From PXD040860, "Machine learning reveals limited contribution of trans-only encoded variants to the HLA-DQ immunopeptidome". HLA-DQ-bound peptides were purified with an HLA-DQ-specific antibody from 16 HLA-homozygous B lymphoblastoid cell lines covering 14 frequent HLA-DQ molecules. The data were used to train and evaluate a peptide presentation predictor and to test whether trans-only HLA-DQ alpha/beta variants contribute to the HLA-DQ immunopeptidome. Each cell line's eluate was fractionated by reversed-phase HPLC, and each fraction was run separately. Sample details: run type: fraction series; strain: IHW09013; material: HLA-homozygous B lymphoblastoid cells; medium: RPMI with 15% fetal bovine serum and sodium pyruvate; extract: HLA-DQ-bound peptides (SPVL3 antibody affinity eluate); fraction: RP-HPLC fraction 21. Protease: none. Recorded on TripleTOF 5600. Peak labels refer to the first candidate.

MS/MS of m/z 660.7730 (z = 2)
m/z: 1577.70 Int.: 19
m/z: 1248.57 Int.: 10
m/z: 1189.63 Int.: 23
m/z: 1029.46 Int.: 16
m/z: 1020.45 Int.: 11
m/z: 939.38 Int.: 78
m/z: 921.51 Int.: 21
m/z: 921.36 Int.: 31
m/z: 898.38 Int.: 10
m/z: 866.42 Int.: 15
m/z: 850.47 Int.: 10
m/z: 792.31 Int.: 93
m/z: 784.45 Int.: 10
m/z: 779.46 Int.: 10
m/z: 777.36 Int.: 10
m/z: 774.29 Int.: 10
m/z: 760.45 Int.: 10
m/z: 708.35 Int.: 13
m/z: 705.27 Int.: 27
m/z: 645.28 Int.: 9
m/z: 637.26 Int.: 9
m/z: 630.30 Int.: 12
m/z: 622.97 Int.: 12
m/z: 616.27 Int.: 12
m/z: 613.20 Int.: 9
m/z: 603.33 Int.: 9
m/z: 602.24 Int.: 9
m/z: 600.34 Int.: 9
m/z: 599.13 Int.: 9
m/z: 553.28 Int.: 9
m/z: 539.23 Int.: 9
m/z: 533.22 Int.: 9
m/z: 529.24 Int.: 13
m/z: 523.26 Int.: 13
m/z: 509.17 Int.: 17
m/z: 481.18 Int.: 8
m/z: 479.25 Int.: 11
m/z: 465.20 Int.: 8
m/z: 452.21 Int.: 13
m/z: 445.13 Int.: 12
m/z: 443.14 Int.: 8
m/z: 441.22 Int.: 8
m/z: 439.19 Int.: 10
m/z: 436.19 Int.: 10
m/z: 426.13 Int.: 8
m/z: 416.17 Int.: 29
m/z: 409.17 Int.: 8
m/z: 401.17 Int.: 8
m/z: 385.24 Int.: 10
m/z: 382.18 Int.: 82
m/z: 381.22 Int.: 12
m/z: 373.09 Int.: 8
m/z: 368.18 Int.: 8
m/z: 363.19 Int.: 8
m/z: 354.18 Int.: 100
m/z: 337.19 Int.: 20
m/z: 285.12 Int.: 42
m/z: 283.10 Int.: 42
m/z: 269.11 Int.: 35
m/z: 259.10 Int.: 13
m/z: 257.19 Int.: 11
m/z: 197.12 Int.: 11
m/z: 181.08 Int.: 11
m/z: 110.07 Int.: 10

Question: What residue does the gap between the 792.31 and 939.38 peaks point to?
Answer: That is a gap of 147.07, so it matches phenylalanine (F) (residue mass 147.07).

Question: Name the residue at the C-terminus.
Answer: Glutamate (E)

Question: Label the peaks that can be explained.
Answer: 285.12: y2, 416.17: y3, 602.24: y5, 705.27: y6, 792.31: y7, 939.38: y8, 283.10: b3, 382.18: b4, 529.24: b5, 616.27: b6, 774.29: y7-H2O, 921.36: y8-H2O, 1020.45: y9-H2O, 354.18: a4, 269.11: internal MH, 368.18: internal VMH, 110.07: Imm-H

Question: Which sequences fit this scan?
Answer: [Gln->pyro-Glu]-QGNVFSCSVMHE 99%

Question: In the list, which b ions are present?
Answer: b3, b4, b5 and b6.

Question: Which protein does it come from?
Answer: Immunoglobulin gamma-1 heavy chain (P0DOX5), residues 421 to 432; number of other genes with the same peptide: 2.

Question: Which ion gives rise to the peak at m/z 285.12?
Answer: Peak m/z 285.12 -> y2: the last 2 residues (HE), charge 1+.